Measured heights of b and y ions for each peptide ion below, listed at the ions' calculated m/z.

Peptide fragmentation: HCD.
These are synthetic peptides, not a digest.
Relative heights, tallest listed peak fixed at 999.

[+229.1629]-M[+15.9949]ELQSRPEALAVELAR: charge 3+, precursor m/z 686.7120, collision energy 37
175.12 999 y1
246.16 65 y2
359.24 500 y3
488.28 109 y4
495.77 87 b6(2+)
506.25 109 b2
534.81 87 y10(2+)
587.35 130 y5
608.81 43 b8(2+)
612.86 152 y11(2+)
619.33 109 b3
644.33 43 b9(2+)
656.37 109 y12(2+)
658.39 304 y6
700.87 87 b10(2+)
720.40 87 y13(2+)
736.39 174 b11(2+)
747.39 348 b4
771.47 195 y7
776.94 304 y14(2+)
785.93 87 b12(2+)
834.42 43 b5
841.47 282 y15(2+)
842.51 456 y8
850.45 152 b13(2+)
906.99 43 b14(2+)
942.51 22 b15(2+)
971.55 109 y9
1068.60 782 y10

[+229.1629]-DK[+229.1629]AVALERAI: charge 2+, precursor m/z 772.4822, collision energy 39
132.10 60 y1
203.14 80 y2
345.20 509 b1
359.24 599 y3
472.30 899 b5(2+)
488.28 110 y4
528.84 460 b6(2+)
593.37 609 b7(2+)
600.39 999 y9(2+)
601.37 130 y5
671.42 430 b8(2+)
672.40 180 y6
702.46 160 b2
706.93 90 b9(2+)
771.47 110 y7
773.49 240 b3
842.51 140 y8
872.56 220 b4
943.60 210 b5
1056.68 100 b6
1185.72 140 b7
1199.77 250 y9

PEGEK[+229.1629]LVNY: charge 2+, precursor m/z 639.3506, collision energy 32
182.08 110 y1
227.10 609 b2
284.12 190 b3
296.12 200 y2
385.72 999 b5(2+)
413.17 210 b4
442.26 739 b6(2+)
491.79 170 b7(2+)
548.81 160 b8(2+)
770.42 350 b5
865.53 160 y5
883.51 360 b6
982.58 310 b7
994.58 50 y6
1051.60 629 y7
1180.64 260 y8

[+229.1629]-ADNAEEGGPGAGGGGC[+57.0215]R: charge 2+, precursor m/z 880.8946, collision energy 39
175.12 190 y1
301.21 333 b1
335.15 48 y2
416.23 999 b2
449.19 95 y4
506.21 95 y5
530.28 285 b3
563.24 143 y6
601.31 285 b4
634.27 95 y7
730.36 380 b5
788.35 238 y9
845.37 190 y10
859.40 380 b6
902.39 666 y11
916.42 190 b7
973.44 333 b8
1031.43 380 y12
1127.52 143 b10
1160.47 143 y13
1198.55 143 b11
1231.51 143 y14
1255.58 48 b12
1345.55 428 y15
1460.58 143 y16
1586.67 95 b16

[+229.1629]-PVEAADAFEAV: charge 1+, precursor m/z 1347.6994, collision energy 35
327.22 30 b1
426.29 350 b2
555.33 699 b3
626.37 370 b4
697.41 200 b5
812.44 999 b6
883.47 340 b7
1030.54 140 b8
1159.58 110 b9
1230.62 30 b10